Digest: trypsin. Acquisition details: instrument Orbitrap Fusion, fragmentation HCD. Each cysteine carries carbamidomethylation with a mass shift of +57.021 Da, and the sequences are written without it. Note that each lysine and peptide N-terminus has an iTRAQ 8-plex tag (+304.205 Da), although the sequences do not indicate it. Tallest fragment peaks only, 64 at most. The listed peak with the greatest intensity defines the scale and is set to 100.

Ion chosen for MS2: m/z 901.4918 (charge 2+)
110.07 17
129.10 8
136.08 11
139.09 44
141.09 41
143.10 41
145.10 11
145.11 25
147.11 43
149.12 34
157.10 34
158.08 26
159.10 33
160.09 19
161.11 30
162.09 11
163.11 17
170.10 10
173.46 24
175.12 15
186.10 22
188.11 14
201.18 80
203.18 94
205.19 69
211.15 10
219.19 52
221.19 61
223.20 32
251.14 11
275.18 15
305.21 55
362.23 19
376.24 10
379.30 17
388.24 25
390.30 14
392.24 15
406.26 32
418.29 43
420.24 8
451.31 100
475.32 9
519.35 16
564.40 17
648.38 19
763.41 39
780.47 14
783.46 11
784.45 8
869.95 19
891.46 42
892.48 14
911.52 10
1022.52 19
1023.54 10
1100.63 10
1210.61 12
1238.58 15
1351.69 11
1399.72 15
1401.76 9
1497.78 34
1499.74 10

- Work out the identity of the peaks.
  451.31 = y1 +K, 564.40 = y2 +L, 780.47 = y4 +SE, 911.52 = y5 +M, 406.26 = b1 +T, 519.35 = b2 +L, 648.38 = b3 +E, 763.41 = b4 +D, 891.46 = b5 +Q, 1022.52 = b6 +M, 1238.58 = b8 +SE, 1351.69 = b9 +L, 892.48 = parent-18^2+

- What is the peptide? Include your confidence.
  TLEDQMSELK (prob. 0.99)

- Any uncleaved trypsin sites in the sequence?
  It has none.